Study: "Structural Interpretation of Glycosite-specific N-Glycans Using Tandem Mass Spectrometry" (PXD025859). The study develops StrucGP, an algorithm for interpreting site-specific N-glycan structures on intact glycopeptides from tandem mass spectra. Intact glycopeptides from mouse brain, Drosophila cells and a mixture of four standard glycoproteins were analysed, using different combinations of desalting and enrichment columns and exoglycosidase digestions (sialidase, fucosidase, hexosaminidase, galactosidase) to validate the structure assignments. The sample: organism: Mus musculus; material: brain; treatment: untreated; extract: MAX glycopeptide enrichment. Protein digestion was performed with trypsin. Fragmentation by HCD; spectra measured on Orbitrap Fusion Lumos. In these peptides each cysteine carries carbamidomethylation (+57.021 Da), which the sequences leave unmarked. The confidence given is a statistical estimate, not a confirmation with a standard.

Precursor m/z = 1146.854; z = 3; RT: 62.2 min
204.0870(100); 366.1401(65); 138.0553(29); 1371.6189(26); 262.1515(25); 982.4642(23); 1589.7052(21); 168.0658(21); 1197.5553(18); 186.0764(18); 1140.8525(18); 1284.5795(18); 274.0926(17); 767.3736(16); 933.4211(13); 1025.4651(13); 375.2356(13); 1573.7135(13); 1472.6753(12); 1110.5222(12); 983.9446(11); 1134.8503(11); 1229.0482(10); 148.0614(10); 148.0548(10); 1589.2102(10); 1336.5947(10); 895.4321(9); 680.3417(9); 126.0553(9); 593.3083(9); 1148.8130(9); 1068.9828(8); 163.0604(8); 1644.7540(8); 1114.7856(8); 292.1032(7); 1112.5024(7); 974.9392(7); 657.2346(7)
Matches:
  GSMTSLESSHSGFSQLSAATTSSSQSQSSSMISR 90%
Modifications: none
Intensity explained: 51%
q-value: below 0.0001
Protein: SEC14-like protein 1 (Sec14l1, A8Y5H7)
Residues whose order the peaks leave open: G1-A18, S30-M31, S33-R34
Fragment assignments: [(262.1515, "y2"), (375.2356, "y3"), (593.3083, "y5"), (680.3417, "y6"), (767.3736, "y7"), (895.4321, "y8"), (982.4642, "y9"), (1110.5222, "y10"), (1197.5553, "y11"), (1284.5795, "y12"), (1371.6189, "y13"), (1472.6753, "y14"), (1573.7135, "y15"), (1644.7540, "y16"), (933.4211, "b19++"), (983.9446, "b20++"), (1229.0482, "b25++"), (1336.5947, "b27++"), (1589.2102, "b32++"), (974.9392, "b20-H2O++"), (1025.4651, "b21-H2O++"), (1068.9828, "b22-H2O++"), (1112.5024, "b23-H2O++"), (1140.8525, "precursor-H2O+++"), (1589.7052, "b32++ isotope")]